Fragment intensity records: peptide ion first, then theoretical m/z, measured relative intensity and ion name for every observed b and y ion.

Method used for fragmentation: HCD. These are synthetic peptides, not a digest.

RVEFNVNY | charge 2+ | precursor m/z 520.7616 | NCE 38
{182.081, 26} (y1)
{256.177, 6} (b2)
{296.124, 6} (y2)
{373.203, 3} (b6 2+)
{385.219, 33} (b3)
{532.288, 28} (b4)
{646.331, 100} (b5)
{745.399, 14} (b6)
{859.442, 12} (b7)

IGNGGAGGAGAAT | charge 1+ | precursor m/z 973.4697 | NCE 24
{447.220, 7} (y6)
{504.241, 36} (y7)
{575.278, 13} (y8)
{584.279, 9} (b8)
{632.300, 8} (y9)
{655.316, 27} (b9)
{689.321, 19} (y10)
{712.337, 16} (b10)
{783.374, 70} (b11)
{803.364, 16} (y11)
{854.411, 100} (b12)

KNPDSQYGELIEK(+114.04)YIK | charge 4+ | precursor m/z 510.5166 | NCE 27
{147.113, 35} (y1)
{243.145, 14} (b2)
{260.197, 17} (y2)
{271.632, 4} (b5 2+)
{333.203, 3} (y4 2+)
{335.661, 7} (b6 2+)
{340.198, 6} (b3)
{397.724, 3} (y5 2+)
{417.193, 5} (b7 2+)
{423.260, 18} (y3)
{454.266, 15} (y6 2+)
{455.225, 44} (b4)
{457.250, 7} (y10 3+)
{510.808, 55} (y7 2+)
{542.257, 25} (b5)
{575.329, 6} (y8 2+)
{603.840, 44} (y9 2+)
{665.398, 37} (y4)
{670.315, 56} (b6)
{685.372, 57} (y10 2+)
{794.441, 100} (y5)
{833.379, 7} (b7)
{907.525, 51} (y6)
{1019.443, 7} (b9)
{1020.609, 20} (y7)
{1149.651, 3} (y8)
{1206.673, 5} (y9)

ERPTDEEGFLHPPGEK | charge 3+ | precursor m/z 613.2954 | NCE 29
{147.113, 13} (y1)
{286.151, 7} (b2)
{332.674, 23} (y6 2+)
{333.177, 10} (y3)
{389.216, 7} (y7 2+)
{430.230, 13} (y4)
{457.696, 3} (b8 2+)
{462.751, 3} (y8 2+)
{491.261, 13} (y9 2+)
{527.282, 100} (y5)
{531.230, 7} (b9 2+)
{555.783, 7} (y10 2+)
{599.278, 13} (b5)
{620.304, 7} (y11 2+)
{656.302, 27} (b11 2+)
{664.341, 23} (y6)
{728.321, 13} (b6)
{776.868, 7} (y14 2+)
{777.425, 10} (y7)
{781.865, 7} (b14 2+)
{846.387, 20} (b15 2+)
{857.364, 10} (b7)
{914.385, 30} (b8)
{981.515, 10} (y9)
{1061.453, 23} (b9)
{1174.537, 37} (b10)
{1311.596, 10} (b11)

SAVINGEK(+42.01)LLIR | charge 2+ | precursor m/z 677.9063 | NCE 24
{159.076, 17} (b2)
{175.119, 11} (y1)
{258.145, 100} (b3)
{288.203, 14} (y2)
{371.229, 27} (b4)
{401.287, 5} (y3)
{492.795, 5} (y8 2+)
{514.371, 10} (y4)
{549.338, 18} (y9 2+)
{598.872, 8} (y10 2+)
{684.477, 13} (y5)
{813.519, 13} (y6)
{841.441, 3} (b8)
{870.541, 40} (y7)
{984.584, 52} (y8)
{1097.668, 26} (y9)